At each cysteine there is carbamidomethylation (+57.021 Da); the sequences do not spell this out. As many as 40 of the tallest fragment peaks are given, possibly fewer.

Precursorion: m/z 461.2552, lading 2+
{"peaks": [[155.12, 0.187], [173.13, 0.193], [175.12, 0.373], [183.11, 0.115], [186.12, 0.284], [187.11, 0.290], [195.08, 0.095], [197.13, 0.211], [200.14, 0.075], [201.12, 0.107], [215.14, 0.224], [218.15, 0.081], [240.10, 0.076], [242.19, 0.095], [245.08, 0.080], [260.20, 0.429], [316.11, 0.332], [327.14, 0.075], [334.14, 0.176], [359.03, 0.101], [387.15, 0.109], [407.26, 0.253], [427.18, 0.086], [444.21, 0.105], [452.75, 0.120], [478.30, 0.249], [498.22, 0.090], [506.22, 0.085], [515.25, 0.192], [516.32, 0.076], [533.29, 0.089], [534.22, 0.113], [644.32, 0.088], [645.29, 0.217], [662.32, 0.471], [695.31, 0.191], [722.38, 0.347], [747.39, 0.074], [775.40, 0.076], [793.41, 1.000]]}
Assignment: KAEDAFLK, 99%
Mods: none; Elemental formula: C42H68N10O13; Precursor mass error: -1.0 ppm; Bonds covered: 6 of 7; Precursor neutral mass: 920.496 Da; Residues whose order the peaks leave open: E3-D4
Peak annotations: 793.41 [y7], 662.32 [b6], 260.20 [y2], 722.38 [y6], 316.11 [internal AED], 407.26 [y3], 478.30 [y4], 645.29 [b6-NH3], 515.25 [b5], 334.14 [internal DAF], 452.75 [p-NH3^2], 183.11 [b2-NH3], 387.15 [internal AEDA], 444.21 [b4], 242.19 [y2-H2O], 498.22 [b5-NH3], 427.18 [b4-NH3], 245.08 [internal ED], 775.40 [b7], 200.14 [b2]

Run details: Sample details: organism: Thalassiosira pseudonana; strain: CCMP1335; material: whole cells; treatment: cobalt added (no zinc); time: log phase; medium: EDTA-buffered trace metal seawater medium. enzyme=trypsin. Instrument: Q Exactive.